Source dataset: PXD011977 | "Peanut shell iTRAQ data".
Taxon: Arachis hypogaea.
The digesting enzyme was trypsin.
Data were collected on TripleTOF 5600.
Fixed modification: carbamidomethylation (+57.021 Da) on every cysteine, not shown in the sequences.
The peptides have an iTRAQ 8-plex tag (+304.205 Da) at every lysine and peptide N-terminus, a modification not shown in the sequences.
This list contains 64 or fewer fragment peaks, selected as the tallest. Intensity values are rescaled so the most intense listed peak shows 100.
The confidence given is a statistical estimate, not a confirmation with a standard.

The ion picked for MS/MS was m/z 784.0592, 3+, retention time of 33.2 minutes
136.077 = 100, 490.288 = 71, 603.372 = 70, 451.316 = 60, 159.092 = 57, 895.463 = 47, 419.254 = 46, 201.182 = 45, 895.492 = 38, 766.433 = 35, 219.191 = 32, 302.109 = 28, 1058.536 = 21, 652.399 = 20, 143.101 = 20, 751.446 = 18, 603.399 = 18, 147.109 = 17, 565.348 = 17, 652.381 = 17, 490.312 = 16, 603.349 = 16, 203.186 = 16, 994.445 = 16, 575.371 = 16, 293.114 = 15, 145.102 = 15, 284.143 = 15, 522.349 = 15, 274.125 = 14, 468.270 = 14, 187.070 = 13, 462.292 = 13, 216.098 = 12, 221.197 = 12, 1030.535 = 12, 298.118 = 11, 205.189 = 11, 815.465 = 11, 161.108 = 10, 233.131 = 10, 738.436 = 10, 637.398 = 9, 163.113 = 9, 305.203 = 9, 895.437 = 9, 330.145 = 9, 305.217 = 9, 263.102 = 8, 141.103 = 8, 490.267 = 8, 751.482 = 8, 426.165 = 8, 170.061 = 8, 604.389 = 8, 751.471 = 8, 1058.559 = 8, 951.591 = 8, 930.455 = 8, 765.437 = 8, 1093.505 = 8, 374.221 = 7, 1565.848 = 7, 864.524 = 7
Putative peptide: NAIYEYFDTNYSNK
Match confidence: confident, 99%
PTMs: only the fixed ones
Molecular formula: C93[13C]14H156N24[15N]2O33
Theoretical neutral mass: 2349.1739 Da
Precursor error: -7.7 ppm
Explained intensity: 45%
Protein: phenylalanine--tRNA ligase (Ahy_A04g018428, A0A444ZLT3)
Residues whose order the peaks leave open: F7-D8, T9-N10
Ion assignments:
- imm(Y), 136.077
- internal-TN, 216.098
- internal-FD, 263.102
- b1, 419.254
- internal-YFD, 426.165
- y1, 451.316
- a2, 462.292
- b2, 490.288
- y2, 565.348
- a3, 575.371
- b3, 603.372
- y3, 652.399
- a4, 738.436
- b4, 766.433
- y4, 815.465
- b5, 895.492
- y6, 1030.535
- b6, 1058.536